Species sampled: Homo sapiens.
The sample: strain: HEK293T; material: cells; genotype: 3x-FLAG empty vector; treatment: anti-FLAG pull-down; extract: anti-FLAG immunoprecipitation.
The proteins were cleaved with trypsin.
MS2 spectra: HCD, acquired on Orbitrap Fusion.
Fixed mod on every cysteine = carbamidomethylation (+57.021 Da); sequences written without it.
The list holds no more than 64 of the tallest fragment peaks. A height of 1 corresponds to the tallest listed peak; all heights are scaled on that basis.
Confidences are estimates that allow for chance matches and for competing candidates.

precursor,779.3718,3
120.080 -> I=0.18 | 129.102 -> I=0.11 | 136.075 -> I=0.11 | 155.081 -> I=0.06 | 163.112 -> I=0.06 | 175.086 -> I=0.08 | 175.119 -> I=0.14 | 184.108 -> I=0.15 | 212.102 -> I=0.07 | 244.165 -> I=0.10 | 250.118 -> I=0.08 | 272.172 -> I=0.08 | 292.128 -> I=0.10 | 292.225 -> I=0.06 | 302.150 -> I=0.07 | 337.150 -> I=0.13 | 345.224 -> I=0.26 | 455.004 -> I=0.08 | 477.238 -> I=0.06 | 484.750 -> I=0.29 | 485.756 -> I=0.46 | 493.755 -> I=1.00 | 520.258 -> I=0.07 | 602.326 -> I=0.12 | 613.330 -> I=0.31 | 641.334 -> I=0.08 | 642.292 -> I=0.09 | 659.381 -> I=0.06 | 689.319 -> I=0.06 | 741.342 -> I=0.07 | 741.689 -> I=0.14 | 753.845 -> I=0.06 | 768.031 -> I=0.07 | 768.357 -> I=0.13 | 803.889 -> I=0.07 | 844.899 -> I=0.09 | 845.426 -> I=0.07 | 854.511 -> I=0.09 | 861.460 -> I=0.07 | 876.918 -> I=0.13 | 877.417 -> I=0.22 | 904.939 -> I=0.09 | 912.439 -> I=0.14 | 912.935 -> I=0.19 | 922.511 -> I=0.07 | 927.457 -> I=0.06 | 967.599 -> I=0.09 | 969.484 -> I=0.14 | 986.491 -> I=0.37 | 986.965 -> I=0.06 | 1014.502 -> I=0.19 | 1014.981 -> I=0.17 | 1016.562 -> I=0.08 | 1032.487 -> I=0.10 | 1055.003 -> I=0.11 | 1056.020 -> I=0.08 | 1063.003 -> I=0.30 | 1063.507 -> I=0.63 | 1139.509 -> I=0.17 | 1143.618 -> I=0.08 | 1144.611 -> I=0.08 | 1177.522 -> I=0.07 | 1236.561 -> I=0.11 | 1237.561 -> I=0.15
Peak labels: 175.119 is y1 | 345.224 is y3 | 602.326 is y6 | 986.491 is y9 | 493.755 is y9 2+ | 689.319 is y12 2+ | 753.845 is y13 2+ | 876.918 is y15 2+ | 912.439 is y16 2+ | 1063.003 is y19 2+ | 212.102 is b2 | 969.484 is y9-NH3 | 484.750 is y9-H2O 2+ | 292.128 is b3-NH3 | 184.108 is a2 | 302.150 is PGF internal | 520.258 is PGFAF internal | 120.080 is imm. F | 877.417 is y15 2+ M+1 | 912.935 is y16 2+ M+1 | 1063.507 is y19 2+ M+1
Peptide: NPPGFAFVEFEDP(+15.99)RDAADAVR 40%
Measured neutral mass: 2335.094 Da